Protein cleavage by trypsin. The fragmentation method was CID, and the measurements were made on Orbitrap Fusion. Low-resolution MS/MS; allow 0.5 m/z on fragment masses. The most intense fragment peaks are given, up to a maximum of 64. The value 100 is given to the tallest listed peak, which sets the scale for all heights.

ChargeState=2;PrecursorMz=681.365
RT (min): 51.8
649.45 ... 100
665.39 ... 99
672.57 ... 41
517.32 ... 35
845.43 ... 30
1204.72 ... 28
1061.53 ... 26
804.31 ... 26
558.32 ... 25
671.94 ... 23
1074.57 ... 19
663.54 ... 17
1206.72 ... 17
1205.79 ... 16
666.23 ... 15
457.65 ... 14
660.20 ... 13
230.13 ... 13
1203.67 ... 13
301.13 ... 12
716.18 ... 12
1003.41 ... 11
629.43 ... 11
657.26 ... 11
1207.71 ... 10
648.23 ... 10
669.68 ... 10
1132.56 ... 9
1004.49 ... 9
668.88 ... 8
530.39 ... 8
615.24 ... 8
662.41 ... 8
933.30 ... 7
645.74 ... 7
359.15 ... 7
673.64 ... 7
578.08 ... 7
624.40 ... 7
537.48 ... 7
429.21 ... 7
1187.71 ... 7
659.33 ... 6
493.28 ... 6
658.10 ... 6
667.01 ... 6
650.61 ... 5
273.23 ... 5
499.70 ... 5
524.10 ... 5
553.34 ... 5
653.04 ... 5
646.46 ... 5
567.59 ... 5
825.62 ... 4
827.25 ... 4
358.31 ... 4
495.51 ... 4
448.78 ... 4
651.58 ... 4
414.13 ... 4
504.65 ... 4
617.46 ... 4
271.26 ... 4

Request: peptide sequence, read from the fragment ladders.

For precursor m/z 681.365 and charge 2+: neutral mass 1360.715 Da.

y fragments, read from the C-terminus, starting with one water and one proton (19.018):
y? 359.15: +340.13 = a gap, not read here
y? 517.32: +158.17 = a gap consistent with A + S, or G + T
y? 646.46: +129.14 = E
y? 804.31: +157.85 = a gap consistent with A + S, or G + T
y? 1061.53: +257.22 = a gap consistent with A + W, or C(+57.02) + P, or E + Q, or R + T
The gap from the last y ion to the whole peptide (MH+) is 300.19, which corresponds to A with the terminal +229.16

b series from the N-terminal end, starting value H+ (1.007):
b1 301.13: +300.12 = A with the terminal +229.16
b2 358.31: +57.18 = G
b3 429.21: +70.90 = A
b4 558.32: +129.11 = E
b5 629.43: +71.11 = A
b7 845.43: +216.00 = a gap consistent with D + T, or E + S
b9 1003.41: +157.98 = a gap consistent with A + S, or G + T
b10 1074.57: +71.16 = A
b11 1187.71: +113.14 = L/I
Between the last b ion and the whole peptide (MH+ - H2O): 156.00 = R

From b 629.43, y 646.46 and the neutral mass: 86.84 = S

The steps fix [+229.1629]-AGAEASE(157.98 Da)ALR, where a mass stands for residues that they leave open. Each L may be isoleucine.

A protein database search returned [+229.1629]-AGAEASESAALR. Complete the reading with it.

- SA: calculated 158.069, observed 157.98
The peptide's calculated mass is 1360.715 Da.

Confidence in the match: confident, 99%
Labelled peaks: 672.57 prec-H2O 2+, 517.32 y5, 845.43 b7, 1061.53 y11, 804.31 y8, 558.32 b4, 1074.57 b10, 301.13 b1, 716.18 b6 or y7-NH3, 1003.41 b9, 629.43 b5, 530.39 a4, 359.15 y3, 429.21 b3, 1187.71 b11, 273.23 a1, 646.46 y6, 358.31 b2, 271.26 y2-NH3